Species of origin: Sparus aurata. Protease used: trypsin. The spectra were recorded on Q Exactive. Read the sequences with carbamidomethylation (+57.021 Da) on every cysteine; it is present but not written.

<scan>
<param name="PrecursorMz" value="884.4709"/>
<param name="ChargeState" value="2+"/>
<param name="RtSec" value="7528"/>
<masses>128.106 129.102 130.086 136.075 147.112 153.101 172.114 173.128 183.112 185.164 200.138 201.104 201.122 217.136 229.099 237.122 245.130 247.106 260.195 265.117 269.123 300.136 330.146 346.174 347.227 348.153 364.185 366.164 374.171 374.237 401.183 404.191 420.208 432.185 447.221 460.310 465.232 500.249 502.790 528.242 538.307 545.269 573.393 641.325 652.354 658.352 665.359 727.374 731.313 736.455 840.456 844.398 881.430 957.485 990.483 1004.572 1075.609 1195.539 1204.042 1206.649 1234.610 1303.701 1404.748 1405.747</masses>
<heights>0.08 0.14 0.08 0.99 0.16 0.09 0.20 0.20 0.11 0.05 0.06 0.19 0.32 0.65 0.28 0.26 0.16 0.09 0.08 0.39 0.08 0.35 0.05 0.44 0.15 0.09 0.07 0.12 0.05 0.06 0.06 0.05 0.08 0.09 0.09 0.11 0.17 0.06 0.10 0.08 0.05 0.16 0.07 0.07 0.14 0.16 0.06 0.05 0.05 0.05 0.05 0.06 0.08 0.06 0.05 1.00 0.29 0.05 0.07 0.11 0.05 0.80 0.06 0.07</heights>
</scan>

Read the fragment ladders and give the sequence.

Converting the precursor at m/z 884.4709 (2+) to neutral mass gives 1766.927 Da.

We read the y series from the C-terminus, starting from water plus a proton (19.018):
y1 147.112: +128.094 = K
y2 260.195: +113.083 = L/I
y3 347.227: +87.032 = S
y4 460.310: +113.083 = L/I
y5 573.393: +113.083 = L/I
y6 736.455: +163.062 = Y
y ion 1004.572: +268.117 = maybe H + M; order not shown
y ion 1075.609: +71.037 = A
y ion 1206.649: +131.040 = M
y ion 1303.701: +97.052 = P
y ion 1404.748: +101.047 = T
MH+ exceeds the last y ion by 363.19, corresponding to residues not identified by this step

From the N-terminus, the b series, with one proton (1.007) as its origin:
b2 201.122: +200.115 = maybe L/I + S, or T + V; order not shown
b3 364.185: +163.063 = Y
b4 465.232: +101.047 = T
b ion 1195.539: +730.307 = residues not identified by this step

Together the steps give <200.115>YTPMA<268.117>YLLSLK, with each open stretch written as its mass. Mass does not tell L from I, so L stands for either.

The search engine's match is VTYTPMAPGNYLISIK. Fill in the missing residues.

Gap 200.115 -> VT (200.116)
Gap 268.117 -> PGN (268.117)
Whole peptide: calculated 1766.928 Da, measured 1766.927.

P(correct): 0.99
Peak identities: 147.11 = y(1), 260.20 = y(2), 347.23 = y(3), 460.31 = y(4), 573.39 = y(5), 736.46 = y(6), 1004.57 = y(9), 502.79 = y(9)(2+), 1075.61 = y(10), 538.31 = y(10)(2+), 1206.65 = y(11), 1303.70 = y(12), 652.35 = y(12)(2+), 1404.75 = y(13), 201.12 = b(2), 364.19 = b(3), 465.23 = b(4), 1195.54 = b(11), 129.10 = y(1)-18, 130.09 = y(1)-17, 183.11 = b(2)-18, 346.17 = b(3)-18, 447.22 = b(4)-18, 173.13 = a(2), 201.10 = PM-28 internal, 229.10 = PM internal, 237.12 = TY-28 internal, 247.11 = TY-18 internal, 265.12 = TY internal, 269.12 = PGN internal, 300.14 = PMA internal, 330.15 = TPM internal, 348.15 = TYT-18 internal, 366.16 = TYT internal, 401.18 = TPMA internal, 432.19 = PGNY internal, 545.27 = PGNYL internal, 658.35 = PGNYLI internal, 136.08 = Imm-Y, 1405.75 = y(13)+i
Probably co-isolated: MIEYDIDRVVYEEDSEYQNIK (3+), giving 245.13 = b(2), 374.17 = b(3), 374.24 = y(3), 665.36 = y(5), 881.43 = y(7), 1234.61 = b(10)